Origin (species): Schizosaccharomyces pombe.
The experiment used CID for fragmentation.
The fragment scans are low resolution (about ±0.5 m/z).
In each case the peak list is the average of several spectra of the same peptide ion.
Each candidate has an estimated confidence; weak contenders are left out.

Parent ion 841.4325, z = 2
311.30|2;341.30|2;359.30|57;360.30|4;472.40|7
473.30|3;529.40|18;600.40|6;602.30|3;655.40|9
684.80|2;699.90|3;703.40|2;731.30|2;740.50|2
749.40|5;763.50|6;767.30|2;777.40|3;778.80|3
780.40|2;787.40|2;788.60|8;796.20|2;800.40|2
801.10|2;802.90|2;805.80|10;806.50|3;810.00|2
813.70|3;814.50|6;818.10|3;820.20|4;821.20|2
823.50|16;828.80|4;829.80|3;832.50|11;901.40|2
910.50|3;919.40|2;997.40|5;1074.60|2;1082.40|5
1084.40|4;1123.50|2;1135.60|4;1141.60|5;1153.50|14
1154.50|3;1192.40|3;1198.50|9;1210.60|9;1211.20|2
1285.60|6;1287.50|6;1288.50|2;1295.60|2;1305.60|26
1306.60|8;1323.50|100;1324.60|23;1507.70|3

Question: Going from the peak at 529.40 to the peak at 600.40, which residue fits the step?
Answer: Spacing 71.00 -> alanine (A), residue mass 71.04.

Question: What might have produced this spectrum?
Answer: AIVLSGGSSM[Oxidation]YAGLPSR [99%]

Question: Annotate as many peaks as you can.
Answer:
y3 +PSR 359.30
y4 +L 472.40
y5 +G 529.40
y6 +A 600.40
y7 +Y 763.50
y8 +M[Oxidation] 910.50
y9 +S 997.40
y10 +S 1084.40
y11 +G 1141.60
y12 +G 1198.50
y13 +S 1285.60
y14++ +L 699.90
y15++ +V 749.40
y16++ +I 805.80
b10 919.40
b11 +Y 1082.40
b12 +A 1153.50
b13 +G 1210.60
b14 +L 1323.50
b16 +PS 1507.70
y3-H2O 341.30
y11-H2O 1123.50
b10-H2O 901.40
b12-H2O 1135.60
b14-H2O 1305.60
precursor-H2O++ 832.50
y3 M+1 360.30
y4 M+1 473.30
b12 M+1 1154.50
b14-H2O M+1 1306.60
b14 M+1 1324.60

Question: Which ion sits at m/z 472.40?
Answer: m/z 472.40: y4, the last 4 residues (LPSR), charge 1+.

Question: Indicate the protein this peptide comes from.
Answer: Actin-related protein 2 (arp2, Q9UUJ1), residues 296 to 312.